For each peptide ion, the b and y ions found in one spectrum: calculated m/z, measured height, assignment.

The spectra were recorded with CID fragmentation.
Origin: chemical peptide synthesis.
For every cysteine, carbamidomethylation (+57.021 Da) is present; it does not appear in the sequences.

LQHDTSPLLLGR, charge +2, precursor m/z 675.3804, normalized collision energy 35
232.140;3 [y(2)]
242.150;3 [b(2)]
345.224;3 [y(3)]
378.242;1 [y(7)++]
379.209;5 [b(3)]
390.188;1 [b(7)++]
458.309;3 [y(4)]
486.280;1 [y(9)++]
494.236;6 [b(4)]
503.272;1 [b(9)++]
554.809;100 [y(10)++]
571.393;1 [y(5)]
588.325;2 [b(11)++]
595.283;4 [b(5)]
618.838;2 [y(11)++]
668.445;13 [y(6)]
682.315;2 [b(6)]
755.477;9 [y(7)]
779.368;1 [b(7)]
856.525;16 [y(8)]
892.452;1 [b(8)]
971.552;19 [y(9)]
1005.536;3 [b(9)]
1108.611;16 [y(10)]
1118.620;4 [b(10)]
1175.642;1 [b(11)]
1236.670;1 [y(11)]

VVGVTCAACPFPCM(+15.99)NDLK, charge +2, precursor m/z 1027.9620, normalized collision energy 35
355.234;1 [b(4)]
375.224;1 [y(3)]
456.282;2 [b(5)]
489.267;3 [y(4)]
569.257;1 [y(9)++]
616.312;2 [b(6)]
636.302;2 [y(5)]
649.272;1 [y(10)++]
687.349;5 [b(7)]
720.309;4 [y(12)++]
758.387;20 [b(8)]
796.333;3 [y(6)]
800.325;2 [y(13)++]
850.849;10 [y(14)++]
893.386;96 [y(7)]
900.383;15 [y(15)++]
918.417;39 [b(9)]
928.894;20 [y(16)++]
978.428;2 [y(17)++]
1015.470;2 [b(10)]
1040.454;3 [y(8)]
1137.507;100 [y(9)]
1162.538;60 [b(11)]
1259.591;1 [b(12)]
1297.537;65 [y(10)]
1368.574;22 [y(11)]
1419.622;2 [b(13)]
1439.612;15 [y(12)]
1566.657;3 [b(14)]
1599.642;9 [y(13)]
1680.700;3 [b(15)]
1700.690;8 [y(14)]
1795.727;4 [b(16)]
1856.780;1 [y(16)]
1908.811;4 [b(17)]

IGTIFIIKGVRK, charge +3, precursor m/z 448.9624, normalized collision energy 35
147.113;1 [y(1)]
171.113;3 [b(2)]
230.156;1 [y(4)++]
272.160;1 [b(3)]
294.203;1 [y(5)++]
303.214;1 [y(2)]
350.745;1 [y(6)++]
385.245;1 [b(4)]
402.282;1 [y(3)]
407.287;2 [y(7)++]
459.304;3 [y(4)]
472.302;1 [b(9)++]
480.821;15 [y(8)++]
532.313;1 [b(5)]
537.363;13 [y(9)++]
587.887;29 [y(10)++]
599.887;4 [b(11)++]
616.398;100 [y(11)++]
645.397;1 [b(6)]
700.483;1 [y(6)]
758.481;1 [b(7)]
813.567;1 [y(7)]
886.576;1 [b(8)]
960.635;1 [y(8)]

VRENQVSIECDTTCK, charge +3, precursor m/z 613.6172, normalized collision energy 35
193.113;1 [b(3)++]
250.135;1 [b(4)++]
255.123;1 [y(4)++]
256.177;2 [b(2)]
307.143;15 [y(2)]
314.164;10 [b(5)++]
363.698;42 [b(6)++]
385.219;5 [b(3)]
392.652;30 [y(6)++]
407.214;30 [b(7)++]
408.191;35 [y(3)]
457.173;25 [y(7)++]
463.756;28 [b(8)++]
499.262;9 [b(4)]
509.239;24 [y(4)]
513.715;57 [y(8)++]
528.278;61 [b(9)++]
557.231;31 [y(9)++]
606.765;39 [y(10)++]
624.266;40 [y(5)]
627.321;40 [b(5)]
665.806;33 [b(11)++]
716.330;54 [b(12)++]
726.389;48 [b(6)]
766.854;23 [b(13)++]
784.296;100 [y(6)]
792.337;4 [y(13)++]
813.421;35 [b(7)]
846.869;50 [b(14)++]
870.388;2 [y(14)++]
913.339;92 [y(7)]
926.505;27 [b(8)]
1026.423;25 [y(8)]
1055.548;15 [b(9)]
1113.455;51 [y(9)]
1212.524;1 [y(10)]
1215.579;1 [b(10)]